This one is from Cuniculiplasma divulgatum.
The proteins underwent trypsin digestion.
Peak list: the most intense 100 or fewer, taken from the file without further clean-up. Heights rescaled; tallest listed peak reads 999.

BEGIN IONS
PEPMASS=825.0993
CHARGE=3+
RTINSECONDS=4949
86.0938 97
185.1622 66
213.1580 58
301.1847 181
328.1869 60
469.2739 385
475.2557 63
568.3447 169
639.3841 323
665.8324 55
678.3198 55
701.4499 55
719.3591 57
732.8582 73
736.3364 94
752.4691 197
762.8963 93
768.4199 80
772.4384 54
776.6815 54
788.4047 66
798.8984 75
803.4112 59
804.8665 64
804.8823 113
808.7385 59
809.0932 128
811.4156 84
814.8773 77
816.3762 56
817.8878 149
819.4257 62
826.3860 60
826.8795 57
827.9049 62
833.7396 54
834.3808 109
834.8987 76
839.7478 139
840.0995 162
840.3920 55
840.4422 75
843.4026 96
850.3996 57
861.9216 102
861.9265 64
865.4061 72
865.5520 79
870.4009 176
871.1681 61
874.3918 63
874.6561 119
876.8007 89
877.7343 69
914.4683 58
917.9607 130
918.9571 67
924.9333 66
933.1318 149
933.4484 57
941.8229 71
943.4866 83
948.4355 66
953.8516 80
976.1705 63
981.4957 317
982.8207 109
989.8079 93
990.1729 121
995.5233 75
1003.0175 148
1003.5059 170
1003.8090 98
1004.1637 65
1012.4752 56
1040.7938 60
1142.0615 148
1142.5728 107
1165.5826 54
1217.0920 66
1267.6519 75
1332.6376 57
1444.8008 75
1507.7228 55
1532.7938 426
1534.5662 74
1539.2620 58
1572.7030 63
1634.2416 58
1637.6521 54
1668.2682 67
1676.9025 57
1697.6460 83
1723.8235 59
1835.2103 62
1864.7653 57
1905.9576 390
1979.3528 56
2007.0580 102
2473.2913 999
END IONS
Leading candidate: IVDFITDEGTGSIMEILAVPAPGK
ID confidence: 90%
Calculated monoisotopic mass: 2472.2822 Da
Precursor error: -2.5 ppm
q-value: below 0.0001
Source protein: PRC-barrel domain-containing protein (CPM_1374, A0A1N5VHG6)
Protein positions: 30-53
Order taken from the database: I1-V2, T6-E8, G9-E15, P20-A21, P22-K24
Annotation: 86.0938 (imm L/I), 185.1622 (a2), 213.1580 (b2), 301.1847 (y3), 328.1869 (b3), 469.2739 (y5), 475.2557 (b4), 568.3447 (y6), 639.3841 (y7), 752.4691 (y8), 819.4257 (precursor-NH3³⁺), 865.5520 (y9), 933.4484 (b8), 943.4866 (y19²⁺), 1905.9576 (b18), 2473.2913 (precursor)